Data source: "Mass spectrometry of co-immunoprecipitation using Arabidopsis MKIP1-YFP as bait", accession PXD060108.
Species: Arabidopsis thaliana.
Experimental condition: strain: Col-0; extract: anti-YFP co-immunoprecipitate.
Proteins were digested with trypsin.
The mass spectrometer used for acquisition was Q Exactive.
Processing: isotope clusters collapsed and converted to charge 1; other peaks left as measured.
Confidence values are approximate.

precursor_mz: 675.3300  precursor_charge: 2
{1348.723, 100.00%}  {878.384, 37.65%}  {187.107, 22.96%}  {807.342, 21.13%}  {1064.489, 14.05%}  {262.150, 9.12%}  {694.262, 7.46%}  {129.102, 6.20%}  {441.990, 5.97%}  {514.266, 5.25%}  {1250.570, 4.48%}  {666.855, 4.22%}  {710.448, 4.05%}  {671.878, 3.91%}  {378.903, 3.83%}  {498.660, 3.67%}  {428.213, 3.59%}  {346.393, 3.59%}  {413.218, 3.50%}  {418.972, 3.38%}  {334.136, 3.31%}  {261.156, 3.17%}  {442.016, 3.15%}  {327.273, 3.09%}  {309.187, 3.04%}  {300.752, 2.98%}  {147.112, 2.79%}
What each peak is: 262.150 [y2] | 694.262 [y6] | 807.342 [y7] | 878.384 [y8] | 1064.489 [y10] | 187.107 [b2]
Peptide call: SVVSVALSDDDSR, probability 99%
PTMs: none
Error: -1.2 ppm
Intensity explained: 39%
Bond coverage: 6 of 12
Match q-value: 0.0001
Observed mass: 1348.645 Da
Order not shown by the fragments: S1-V2, S4-V5, S8-D11, S12-R13